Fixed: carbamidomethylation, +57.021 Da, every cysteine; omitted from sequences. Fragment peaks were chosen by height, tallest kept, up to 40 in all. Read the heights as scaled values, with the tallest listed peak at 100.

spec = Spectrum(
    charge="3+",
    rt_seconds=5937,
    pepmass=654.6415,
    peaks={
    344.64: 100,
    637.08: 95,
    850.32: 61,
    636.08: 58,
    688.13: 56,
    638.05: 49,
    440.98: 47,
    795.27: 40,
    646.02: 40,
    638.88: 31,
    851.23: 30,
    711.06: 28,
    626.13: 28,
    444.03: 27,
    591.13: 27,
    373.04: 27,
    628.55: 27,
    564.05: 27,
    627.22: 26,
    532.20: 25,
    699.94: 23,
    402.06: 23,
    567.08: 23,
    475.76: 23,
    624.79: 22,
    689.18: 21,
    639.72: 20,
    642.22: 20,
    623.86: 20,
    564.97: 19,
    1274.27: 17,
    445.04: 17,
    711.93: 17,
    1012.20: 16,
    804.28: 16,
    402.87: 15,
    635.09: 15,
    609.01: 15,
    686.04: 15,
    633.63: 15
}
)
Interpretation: DFPGFFSDVFDPFAPTR
Assignment confidence: almost certain
Chemical formula: C95H124N20O26
Monoisotopic mass: 1960.8996 Da
Error: +1.6 ppm
Explained intensity: 49%
Bonds covered: 9 of 16
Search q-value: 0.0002
Measured neutral mass: 1960.903 Da
Fragment ions: 373.04 = y3; 444.03 = y4; 591.13 = y5; 688.13 = y6; 344.64 = y6 2+; 402.06 = y7 2+; 475.76 = y8 2+; 626.13 = y11 2+; 699.94 = y12 2+; 850.32 = y15 2+; 564.05 = b5; 711.06 = b6; 1012.20 = b9; 1274.27 = b11; 686.04 = b12 2+; 795.27 = b14 2+; 628.55 = b11-H2O 2+; 689.18 = y6 M+1; 711.93 = b6 M+1

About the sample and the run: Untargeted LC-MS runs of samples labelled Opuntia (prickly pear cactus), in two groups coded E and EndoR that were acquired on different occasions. Digested with trypsin. Fragmentation was done with CID. Fragment m/z values are accurate only to about 0.5.